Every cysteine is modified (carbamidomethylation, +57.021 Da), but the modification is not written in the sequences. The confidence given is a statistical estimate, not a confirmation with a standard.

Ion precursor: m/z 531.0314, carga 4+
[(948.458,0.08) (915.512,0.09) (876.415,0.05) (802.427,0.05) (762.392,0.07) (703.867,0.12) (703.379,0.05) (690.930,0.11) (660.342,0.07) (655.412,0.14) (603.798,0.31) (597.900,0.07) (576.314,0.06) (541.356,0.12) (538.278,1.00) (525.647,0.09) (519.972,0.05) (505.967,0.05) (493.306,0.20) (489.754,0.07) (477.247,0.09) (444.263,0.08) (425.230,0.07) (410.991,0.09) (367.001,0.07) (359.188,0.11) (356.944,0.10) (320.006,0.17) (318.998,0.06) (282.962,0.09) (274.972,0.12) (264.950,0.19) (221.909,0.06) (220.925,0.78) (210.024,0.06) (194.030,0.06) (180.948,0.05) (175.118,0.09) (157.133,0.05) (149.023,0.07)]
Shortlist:
  KLKTEDSLMPEEEFLRR: secure
PTMs: none
Calculated mass: 2120.0936 Da
Precursor mass error: +1.4 ppm
Explained intensity: 37%
Backbone bonds with an ion: 7 of 16
Measured neutral mass: 2120.096 Da
Fragment ions:
y(1) 175.12
y(8)+++ 359.19
y(6)++ 425.23
y(7)++ 489.75
y(8)++ 538.28
y(9)++ 603.80
y(10)++ 660.34
y(5)-NH3 703.38
b(7) 802.43
y(14)++ 876.42
b(8) 915.51

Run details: Species listed for the study: Homo sapiens and Mus musculus. Digestion enzyme: trypsin. Instrument used: Q Exactive.